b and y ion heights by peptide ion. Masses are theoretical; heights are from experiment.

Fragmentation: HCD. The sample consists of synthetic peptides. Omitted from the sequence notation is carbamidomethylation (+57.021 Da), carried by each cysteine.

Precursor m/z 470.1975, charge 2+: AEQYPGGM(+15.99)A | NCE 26
703.3046; 17 <b7> | 611.2494; 17 <y6> | 492.2089; 17 <b4> | 448.1860; 100 <y5> | 351.1333; 6 <y4> | 329.1456; 47 <b3> | 294.1118; 10 <y3> | 237.0903; 6 <y2> | 201.0870; 40 <b2>

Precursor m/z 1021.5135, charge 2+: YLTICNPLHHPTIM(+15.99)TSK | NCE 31
1560.7992; 20 <b13> | 1551.7406; 23 <y13> | 1277.6671; 57 <y11> | 1249.6146; 56 <b10> | 1112.5558; 34 <b9> | 1067.5303; 26 <y9> | 930.4713; 51 <y8> | 883.4398; 45 <y15²⁺> | 793.4124; 100 <y7> | 482.2279; 24 <y4> |
378.2024; 91 <b3> | 335.1925; 32 <y3> | 277.1547; 80 <b2> | 234.1448; 19 <y2> | 147.1128; 23 <y1>

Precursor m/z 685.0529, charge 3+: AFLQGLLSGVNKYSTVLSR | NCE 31
1423.7904; 3 <y13> | 1310.7063; 6 <y12> | 1223.6743; 4 <y11> | 1067.5844; 7 <y9> | 953.5414; 4 <y8> | 918.0229; 36 <y17²⁺> | 861.4809; 54 <y16²⁺> | 825.4465; 12 <y7> | 797.4516; 100 <y15²⁺> | 768.9409; 12 <y14²⁺> |
712.3988; 28 <y13²⁺> | 662.3832; 12 <y6> | 655.8568; 24 <y12²⁺> | 630.3610; 2 <b6> | 612.3408; 13 <y11²⁺> | 575.3511; 5 <y5> | 534.2958; 4 <y9²⁺> | 517.2769; 2 <b5> | 477.2744; 2 <y8²⁺> | 474.3035; 4 <y4> |
460.2554; 3 <b4> | 375.2350; 5 <y3> | 332.1969; 14 <b3> | 262.1510; 3 <y2> | 219.1128; 48 <b2> | 175.1190; 5 <y1>